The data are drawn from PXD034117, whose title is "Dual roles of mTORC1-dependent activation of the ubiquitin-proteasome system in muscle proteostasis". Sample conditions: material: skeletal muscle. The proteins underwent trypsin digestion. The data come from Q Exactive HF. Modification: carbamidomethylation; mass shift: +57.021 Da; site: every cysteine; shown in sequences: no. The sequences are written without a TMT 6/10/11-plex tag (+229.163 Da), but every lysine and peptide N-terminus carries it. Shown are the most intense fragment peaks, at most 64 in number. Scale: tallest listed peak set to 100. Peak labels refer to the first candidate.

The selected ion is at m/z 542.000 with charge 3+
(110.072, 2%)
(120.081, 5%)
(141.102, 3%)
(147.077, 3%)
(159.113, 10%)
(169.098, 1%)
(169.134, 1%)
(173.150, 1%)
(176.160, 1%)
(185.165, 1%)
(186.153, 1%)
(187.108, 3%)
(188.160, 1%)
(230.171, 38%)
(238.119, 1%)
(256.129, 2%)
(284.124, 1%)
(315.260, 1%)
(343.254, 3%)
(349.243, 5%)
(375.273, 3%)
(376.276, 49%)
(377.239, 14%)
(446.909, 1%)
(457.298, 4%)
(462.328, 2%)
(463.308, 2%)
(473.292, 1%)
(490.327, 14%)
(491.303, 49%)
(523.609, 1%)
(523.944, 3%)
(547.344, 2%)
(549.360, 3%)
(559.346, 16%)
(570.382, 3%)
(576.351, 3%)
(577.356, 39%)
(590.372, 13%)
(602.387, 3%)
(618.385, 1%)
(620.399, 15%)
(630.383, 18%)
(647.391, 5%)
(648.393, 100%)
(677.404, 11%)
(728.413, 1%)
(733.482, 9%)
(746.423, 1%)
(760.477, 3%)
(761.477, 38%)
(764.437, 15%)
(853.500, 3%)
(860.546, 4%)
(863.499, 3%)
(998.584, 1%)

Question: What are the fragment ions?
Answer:
ion	m/z
imm F	120.081
int(VS-CO)	159.113
int(VS-H2O)	169.098
int(VS)	187.108
intact tag	230.171
a(1)	349.243
y(1)	376.276
b(1)	377.239
a(2)	462.328
y(2)-H2O	473.292
b(2)	490.327
y(2)	491.303
a(3)	549.360
b(3)-H2O	559.346
b(3)	577.356
y(3)	590.372
a(4)	620.399
b(4)-H2O	630.383
b(4)	648.393
y(4)	677.404
a(5)	733.482
y(5)-H2O	746.423
b(5)	761.477
y(5)	764.437
b(6)	860.546
y(6)	863.499

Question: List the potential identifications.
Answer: FLSAIVSSVDK (0.99)